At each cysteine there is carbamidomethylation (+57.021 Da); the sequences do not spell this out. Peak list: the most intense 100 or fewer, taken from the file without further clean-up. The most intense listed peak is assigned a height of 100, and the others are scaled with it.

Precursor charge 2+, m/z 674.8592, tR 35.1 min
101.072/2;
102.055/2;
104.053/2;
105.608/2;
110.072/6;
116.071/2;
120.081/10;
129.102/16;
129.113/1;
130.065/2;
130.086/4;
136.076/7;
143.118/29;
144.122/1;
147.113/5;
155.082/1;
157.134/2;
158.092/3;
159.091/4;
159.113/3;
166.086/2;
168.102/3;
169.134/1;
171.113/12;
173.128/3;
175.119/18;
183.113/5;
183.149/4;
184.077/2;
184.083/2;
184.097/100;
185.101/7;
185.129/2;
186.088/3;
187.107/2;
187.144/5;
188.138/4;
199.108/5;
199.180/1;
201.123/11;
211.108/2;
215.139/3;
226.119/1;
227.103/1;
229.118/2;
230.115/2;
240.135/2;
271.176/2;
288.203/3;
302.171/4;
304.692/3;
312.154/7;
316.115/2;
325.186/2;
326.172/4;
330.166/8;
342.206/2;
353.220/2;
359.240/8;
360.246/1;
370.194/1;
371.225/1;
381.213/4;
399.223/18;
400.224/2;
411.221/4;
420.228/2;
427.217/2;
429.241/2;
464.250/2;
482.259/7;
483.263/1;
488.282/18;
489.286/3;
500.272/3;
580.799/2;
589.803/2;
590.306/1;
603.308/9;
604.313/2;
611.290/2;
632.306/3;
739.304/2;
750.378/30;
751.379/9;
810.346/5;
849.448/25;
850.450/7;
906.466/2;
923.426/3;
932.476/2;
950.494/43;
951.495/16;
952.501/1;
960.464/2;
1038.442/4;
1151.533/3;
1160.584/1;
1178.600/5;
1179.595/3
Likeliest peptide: GLK(succ)TVFDEAIR
Confidence: confident
Other contenders: none in contention
Modified residues: succinylation on K3
Elemental formula: C60H97N15O20
Theoretical neutral mass: 1347.7034 Da
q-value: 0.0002
Neutral mass: 1347.704 Da
Residues whose order the peaks leave open: G1-L2
Labelled peaks:
- y1, 175.119
- y2, 288.203
- y3, 359.240
- y4, 488.282
- y5, 603.308
- y6, 750.378
- y7, 849.448
- y8, 950.494
- y9, 1178.600
- y9^2+, 589.803
- b2, 171.113
- b3, 399.223
- b4, 500.272
- y1-NH3, 158.092
- y2-NH3, 271.176
- y8-H2O, 932.476
- y9-H2O, 1160.584
- y9-H2O^2+, 580.799
- b3-H2O, 381.213
- b4-H2O, 482.259
- a2, 143.118
- a3, 371.225
- int AI-CO, 157.134
- int TV-CO, 173.128
- int TV-H2O, 183.113
- int AI, 185.129
- int TV, 201.123
- int K(succ)T-CO, 302.171
- int K(succ)T-H2O, 312.154
- int DEA, 316.115
- int K(succ)T, 330.166
- immonium E, 102.055
- immonium F, 120.081
- immonium R, 129.113
- a2 M+1, 144.122
- y3 M+1, 360.246
- b3 M+1, 400.224
- b4-H2O M+1, 483.263
- y4 M+1, 489.286
- y9^2+ M+1, 590.306
- y5 M+1, 604.313
- y6 M+1, 751.379
- y7 M+1, 850.450
- y8 M+1, 951.495
- y8 M+2, 952.501
- y9 M+1, 1179.595

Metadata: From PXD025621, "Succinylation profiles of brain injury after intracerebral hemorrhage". Species: Mus musculus. Conditions of this sample: strain: C57BL/6; material: brain tissue; treatment: sham (saline injection); time: 3 days after surgery; extract: succinyllysine-enriched peptides. The protein sample was treated with trypsin for digestion. Spectra from Q Exactive HF, fragmentation method HCD.